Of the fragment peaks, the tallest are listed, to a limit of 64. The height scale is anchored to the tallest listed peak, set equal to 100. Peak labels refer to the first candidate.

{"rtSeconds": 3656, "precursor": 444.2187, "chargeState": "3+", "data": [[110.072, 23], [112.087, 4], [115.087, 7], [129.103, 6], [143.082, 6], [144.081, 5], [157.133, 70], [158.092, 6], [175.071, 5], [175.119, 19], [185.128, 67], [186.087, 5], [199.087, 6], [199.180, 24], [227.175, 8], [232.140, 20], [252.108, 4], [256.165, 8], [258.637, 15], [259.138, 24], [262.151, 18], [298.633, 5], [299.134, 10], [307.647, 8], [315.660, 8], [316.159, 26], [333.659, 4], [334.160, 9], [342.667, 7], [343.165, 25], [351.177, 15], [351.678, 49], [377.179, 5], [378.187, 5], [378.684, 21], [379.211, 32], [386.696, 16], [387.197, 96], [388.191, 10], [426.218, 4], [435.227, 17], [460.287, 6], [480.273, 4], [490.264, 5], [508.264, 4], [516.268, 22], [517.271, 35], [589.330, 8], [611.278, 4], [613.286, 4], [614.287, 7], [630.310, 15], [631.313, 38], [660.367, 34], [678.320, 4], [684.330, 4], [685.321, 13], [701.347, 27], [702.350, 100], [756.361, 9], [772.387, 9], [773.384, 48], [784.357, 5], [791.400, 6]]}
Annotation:
y1	175.12
y2	262.15
y3	377.18
y4	490.26
y5	589.33
y7	791.40
b2	175.07
b6	611.28
y1-NH3	158.09
imm(H)	110.07
imm(R-NH3)	112.09
Ranked matches:
#1 SSLS(+27.99)HAMVIDSR (low)
#2 (+27.99)-SSLSHAMVIDSR (very low)
Too few site-determining ions to place the modification firmly.
Measured neutral mass: 1329.634 Da

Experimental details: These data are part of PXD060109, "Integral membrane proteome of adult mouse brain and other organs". Organism: Mus musculus. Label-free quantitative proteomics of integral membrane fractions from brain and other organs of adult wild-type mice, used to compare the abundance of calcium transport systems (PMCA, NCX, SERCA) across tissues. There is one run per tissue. Conditions of this sample: genotype: wild type; material: heart; extract: integral membrane fraction (carbonate-extracted); time: adult. Proteins were digested with trypsin.